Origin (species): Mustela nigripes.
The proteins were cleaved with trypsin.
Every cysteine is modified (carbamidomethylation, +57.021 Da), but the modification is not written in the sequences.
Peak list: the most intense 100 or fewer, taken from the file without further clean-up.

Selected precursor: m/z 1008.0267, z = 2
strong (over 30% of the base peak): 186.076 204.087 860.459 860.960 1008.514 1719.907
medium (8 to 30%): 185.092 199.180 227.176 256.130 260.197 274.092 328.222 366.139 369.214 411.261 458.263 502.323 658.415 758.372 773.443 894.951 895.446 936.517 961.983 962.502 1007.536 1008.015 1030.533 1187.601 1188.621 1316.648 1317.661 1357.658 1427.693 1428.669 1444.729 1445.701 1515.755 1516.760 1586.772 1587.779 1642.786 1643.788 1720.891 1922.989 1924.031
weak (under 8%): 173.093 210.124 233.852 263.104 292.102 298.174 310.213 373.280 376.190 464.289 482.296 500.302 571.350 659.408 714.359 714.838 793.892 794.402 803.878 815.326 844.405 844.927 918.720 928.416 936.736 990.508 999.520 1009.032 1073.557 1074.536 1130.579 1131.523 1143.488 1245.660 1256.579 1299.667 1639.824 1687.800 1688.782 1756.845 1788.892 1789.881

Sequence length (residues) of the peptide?
Peptide length = 19 residues.

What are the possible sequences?
- ILTTAAQEGGHYDGVEIIK (confidence 99%)

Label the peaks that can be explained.
1187.601 = y11, 199.180 = a2, 227.176 = b2, 1515.755 = y14, 1316.648 = y12, 1516.760 = y14 isotope, 658.415 = y6, 260.197 = y2, 1427.693 = y13-NH3, 894.951 = y17++, 1643.788 = b16 isotope, 411.261 = b4-H2O, 1444.729 = y13, 1357.658 = b13, 895.446 = y17++ isotope, 1586.772 = y15, 502.323 = y4, 758.372 = y14++, 1317.661 = y12 isotope, 1642.786 = b16, 773.443 = y7, 936.517 = y8, 328.222 = b3, 1587.779 = y15 isotope, 1687.800 = y16, 1130.579 = y10, 1788.892 = y17, 373.280 = y3, 571.350 = b6, 482.296 = b5-H2O, 1073.557 = y9, 310.213 = b3-H2O, 500.302 = b5, 999.520 = parent-NH3++, 793.892 = y15++, 844.405 = y16++, 1789.881 = y17 isotope